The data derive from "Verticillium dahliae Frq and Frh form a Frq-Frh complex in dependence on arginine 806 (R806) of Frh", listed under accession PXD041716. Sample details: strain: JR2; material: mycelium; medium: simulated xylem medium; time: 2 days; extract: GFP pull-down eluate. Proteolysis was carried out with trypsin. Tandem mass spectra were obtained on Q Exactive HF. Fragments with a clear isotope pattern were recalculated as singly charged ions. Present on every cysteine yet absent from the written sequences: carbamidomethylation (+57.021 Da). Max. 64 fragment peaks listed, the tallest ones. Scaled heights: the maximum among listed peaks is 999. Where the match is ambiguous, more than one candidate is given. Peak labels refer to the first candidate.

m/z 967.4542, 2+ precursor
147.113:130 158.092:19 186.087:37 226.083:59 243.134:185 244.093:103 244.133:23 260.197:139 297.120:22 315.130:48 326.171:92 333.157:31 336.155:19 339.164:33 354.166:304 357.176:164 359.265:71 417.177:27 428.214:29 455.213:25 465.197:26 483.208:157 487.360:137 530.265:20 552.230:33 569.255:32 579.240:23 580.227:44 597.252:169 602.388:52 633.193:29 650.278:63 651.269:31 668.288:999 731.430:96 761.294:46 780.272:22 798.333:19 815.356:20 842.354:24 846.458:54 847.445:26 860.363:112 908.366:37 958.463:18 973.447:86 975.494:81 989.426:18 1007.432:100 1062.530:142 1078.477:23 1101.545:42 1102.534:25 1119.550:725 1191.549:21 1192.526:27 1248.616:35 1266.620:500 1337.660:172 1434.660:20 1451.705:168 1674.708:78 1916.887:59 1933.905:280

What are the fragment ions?
147.113 (y1), 260.197 (y2), 359.265 (y3), 487.360 (y4), 602.388 (y5), 731.430 (y6), 846.458 (y7), 975.494 (y8), 1062.530 (y9), 1119.550 (y10), 1266.620 (y11), 1337.660 (y12), 1451.705 (y13), 354.166 (b3), 483.208 (b4), 597.252 (b5), 668.288 (b6), 815.356 (b7), 1674.708 (b15), 1101.545 (y10-H2O), 1102.534 (y10-NH3), 1248.616 (y11-H2O), 336.155 (b3-H2O), 465.197 (b4-H2O), 579.240 (b5-H2O), 580.227 (b5-NH3), 650.278 (b6-H2O), 798.333 (b7-NH3), 326.171 (a3), 455.213 (a4), 569.255 (a5), 1933.905 (precursor), 158.092 (NA-CO internal), 186.087 (NA internal), 226.083 (EN-H2O internal), 243.134 (EL internal), 244.093 (EN internal), 297.120 (ENA-H2O internal), 315.130 (ENA internal), 333.157 (NAF internal), 339.164 (LEN-H2O internal), 357.176 (LEN internal), 428.214 (LENA internal)

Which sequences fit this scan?
[-17.0265]-QELENAFGSEDEDKVIK
Probability correct: 99%